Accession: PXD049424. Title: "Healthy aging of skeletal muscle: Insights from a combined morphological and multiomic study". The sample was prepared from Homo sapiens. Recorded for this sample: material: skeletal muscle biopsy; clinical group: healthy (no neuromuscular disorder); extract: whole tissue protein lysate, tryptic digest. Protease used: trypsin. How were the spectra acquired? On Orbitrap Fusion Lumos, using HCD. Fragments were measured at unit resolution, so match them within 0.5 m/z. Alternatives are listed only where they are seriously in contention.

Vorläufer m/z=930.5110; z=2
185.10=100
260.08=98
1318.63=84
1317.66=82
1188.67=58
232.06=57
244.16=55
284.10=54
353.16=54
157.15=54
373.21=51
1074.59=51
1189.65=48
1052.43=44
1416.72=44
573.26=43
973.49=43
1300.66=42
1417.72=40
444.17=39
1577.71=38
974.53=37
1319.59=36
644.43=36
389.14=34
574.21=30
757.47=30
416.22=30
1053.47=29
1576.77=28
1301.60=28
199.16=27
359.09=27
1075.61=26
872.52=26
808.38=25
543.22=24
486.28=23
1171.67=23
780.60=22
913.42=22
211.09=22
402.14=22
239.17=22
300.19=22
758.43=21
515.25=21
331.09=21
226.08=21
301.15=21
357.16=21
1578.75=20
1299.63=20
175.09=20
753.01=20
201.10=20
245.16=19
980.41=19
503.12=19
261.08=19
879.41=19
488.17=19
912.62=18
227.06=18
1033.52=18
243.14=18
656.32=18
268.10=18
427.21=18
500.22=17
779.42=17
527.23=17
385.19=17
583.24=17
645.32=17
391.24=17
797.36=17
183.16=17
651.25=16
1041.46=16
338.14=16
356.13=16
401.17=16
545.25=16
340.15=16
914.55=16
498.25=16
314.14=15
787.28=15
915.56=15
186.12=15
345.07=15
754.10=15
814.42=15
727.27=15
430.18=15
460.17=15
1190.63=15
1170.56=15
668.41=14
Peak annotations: 260.08 [y2 +IK], 373.21 [y3 +L], 486.28 [y4 +I], 573.26 [y5 +S], 644.43 [y6 +A], 757.47 [y7 +L], 872.52 [y8 +D], 973.49 [y9 +T], 1074.59 [y10 +T], 1188.67 [y11 +N], 1317.66 [y12 +E], 1416.72 [y13 +V], 1576.77 [y14 +C(cam)], 185.10 [b2 +AL], 284.10 [b3 +V], 444.17 [b4 +C(cam)], 543.22 [b5 +V], 243.14 [y2-NH3], 1170.56 [y11-H2O], 1299.63 [y12-H2O], 1300.66 [y12-NH3], 157.15 [a2], 416.22 [a4], 515.25 [a5], 645.32 [y6+i], 1075.61 [y10+i], 1189.65 [y11+i], 1301.60 [y12-NH3+i], 1318.63 [y12+i], 1417.72 [y13+i]
Sequence: ALVC(cam)VENTTDLASILIK (confidence 0.99)
Modified residues: carbamidomethylation on C4; Formula: C81H142N20O27S; Precursor mass error: +0.0 ppm; Matched intensity: 46%; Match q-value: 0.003; Source protein: Titin (TTN, Q8WZ42); Protein's organism: Homo sapiens; Residues the ladder does not order: A1-L2, I16-K17